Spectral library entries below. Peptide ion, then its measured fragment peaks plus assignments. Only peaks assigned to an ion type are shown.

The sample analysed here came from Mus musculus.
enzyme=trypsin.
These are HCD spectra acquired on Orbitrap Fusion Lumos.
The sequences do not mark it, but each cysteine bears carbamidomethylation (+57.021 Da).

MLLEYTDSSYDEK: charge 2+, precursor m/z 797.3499
136.075 18 imm(Y)
147.113 11 y1
215.140 12 internal LE-CO
217.081 8 internal TD
217.137 100 a2
243.134 18 internal LE
245.132 56 b2
258.146 11 y2-H2O
358.215 19 b3
391.178 8 y3
487.262 10 b4
554.250 13 y4
641.285 12 y5
728.310 20 y6
843.339 12 y7
944.384 31 y8
1107.452 34 y9
1108.453 36 y9 isotope
1236.489 18 y10
1237.496 25 y10 isotope
1331.553 9 y11-H2O
1349.571 16 y11
1350.575 21 y11 isotope
Match confidence: high, 90%

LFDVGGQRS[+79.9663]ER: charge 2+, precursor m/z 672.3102
120.080 2 imm(F)
175.119 4 y1
233.165 5 a2
261.160 2 b2
304.162 3 y2
376.187 5 b3
386.196 2 y7-H3PO4^2+
435.731 17 y8-H3PO4^2+
484.723 2 y8^2+
493.245 2 y9-H3PO4^2+
566.779 4 y10-H3PO4^2+
623.320 100 prec-H3PO4^2+
771.386 2 y7-H3PO4
869.367 1 y7
942.477 2 b9-H3PO4
968.449 3 y8
985.481 2 y9-H3PO4
1071.522 2 b10-H3PO4
Match confidence: very high, 99%

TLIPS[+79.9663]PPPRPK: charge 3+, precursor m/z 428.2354
129.102 48 y1-H2O
147.112 9 y1
187.144 100 a2
215.139 41 b2
244.165 19 y2
346.216 18 y6^2+
380.727 11 y7-H3PO4^2+
497.320 22 y4
594.372 48 y5
691.427 29 y6
Match confidence: very high, 99%

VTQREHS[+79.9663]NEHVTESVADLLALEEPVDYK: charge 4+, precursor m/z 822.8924
310.176 25 y2
312.155 25 b3-NH3
425.203 19 y3
572.243 7 b14^3+
600.778 9 b10-H3PO4^2+
621.325 56 y5
667.289 13 b17^3+
667.623 18 b17^3+ isotope
699.303 8 b11^2+
732.356 11 y6-H2O
750.363 20 y6
751.376 15 b6
765.360 10 b13-H3PO4^2+
808.878 8 b14-H3PO4^2+
814.349 11 b13^2+
848.858 25 b14-H2O^2+
857.865 11 b14^2+
861.397 9 y7-H2O
879.410 36 y7
893.919 10 b16-H3PO4^2+
898.393 15 b15-H2O^2+
951.441 73 b17-H3PO4^2+
991.424 7 b17-H2O^2+
991.922 9 b17-NH3^2+
992.487 33 y8
1000.429 100 b17^2+
1007.979 16 b18-H3PO4^2+
1008.485 25 b18-H3PO4^2+ isotope
1056.971 27 b18^2+
1063.527 35 y9
Match confidence: high, 85%
Alternative assignments: VT[+79.9663]QREHSNEHVTESVADLLALEEPVDYK - very low, 10%

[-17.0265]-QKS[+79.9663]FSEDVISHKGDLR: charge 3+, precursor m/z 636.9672
175.119 21 y1
222.123 15 b2-H2O
240.134 51 b2
288.203 100 y2
309.154 17 b3-H3PO4
363.208 13 y6^2+
406.720 13 y7^2+
456.223 13 b4-H3PO4
460.250 18 y4
512.794 22 y9^2+
588.342 29 y5
604.307 22 prec-H3PO4^3+
604.642 32 prec-H3PO4^3+ isotope
678.350 31 y12^2+
762.365 27 b14-H3PO4^2+
762.863 31 b14-H3PO4^2+ isotope
786.395 44 y14-H3PO4^2+
812.432 40 y7
925.511 18 y8
Match confidence: high, 95%